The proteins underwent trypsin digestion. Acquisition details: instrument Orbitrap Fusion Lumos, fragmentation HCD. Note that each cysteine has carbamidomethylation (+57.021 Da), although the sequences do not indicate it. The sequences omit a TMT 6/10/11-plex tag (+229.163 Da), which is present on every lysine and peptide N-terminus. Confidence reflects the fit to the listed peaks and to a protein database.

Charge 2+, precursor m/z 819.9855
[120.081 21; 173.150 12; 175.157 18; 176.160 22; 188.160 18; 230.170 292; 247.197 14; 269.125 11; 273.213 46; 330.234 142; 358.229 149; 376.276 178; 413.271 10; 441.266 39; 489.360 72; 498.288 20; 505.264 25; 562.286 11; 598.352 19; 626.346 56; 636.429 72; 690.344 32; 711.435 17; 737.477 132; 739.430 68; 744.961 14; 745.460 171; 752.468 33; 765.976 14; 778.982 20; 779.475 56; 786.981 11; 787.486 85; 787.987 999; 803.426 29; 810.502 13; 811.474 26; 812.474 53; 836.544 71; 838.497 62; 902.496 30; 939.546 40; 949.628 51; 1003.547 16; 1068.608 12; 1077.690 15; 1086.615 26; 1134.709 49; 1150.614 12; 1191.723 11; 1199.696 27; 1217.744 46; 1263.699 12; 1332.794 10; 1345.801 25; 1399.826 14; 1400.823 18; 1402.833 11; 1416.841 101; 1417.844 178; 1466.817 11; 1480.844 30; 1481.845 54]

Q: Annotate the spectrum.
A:
y1: 376.276
y2: 489.360
y3: 636.429
y4: 737.477
y5: 836.544
y6: 949.628
y7: 1077.690
y8: 1134.709
b1: 358.229
b2: 505.264
b3: 562.286
b4: 690.344
b5: 803.426
b6: 902.496
b7: 1003.547
b8: 1150.614
b9: 1263.699
y9-CH4SO: 1217.744
b2-CH4SO: 441.266
b3-CH4SO: 498.288
b4-CH4SO: 626.346
b5-CH4SO: 739.430
b6-CH4SO: 838.497
b7-CH4SO: 939.546
b8-CH4SO: 1086.615
b9-CH4SO: 1199.696
a1: 330.234
parent-CH4SO++: 787.987
parent-NH3++: 811.474
F immonium: 120.081
cleaved tag: 230.170

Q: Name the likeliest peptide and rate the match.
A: QM[+15.9949]GQLVTFIK
Est. probability: 0.99

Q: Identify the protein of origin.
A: Response regulator receiver domain protein (CheY-like) (Synpcc7942_1110, Q31P79), residues 195 to 204.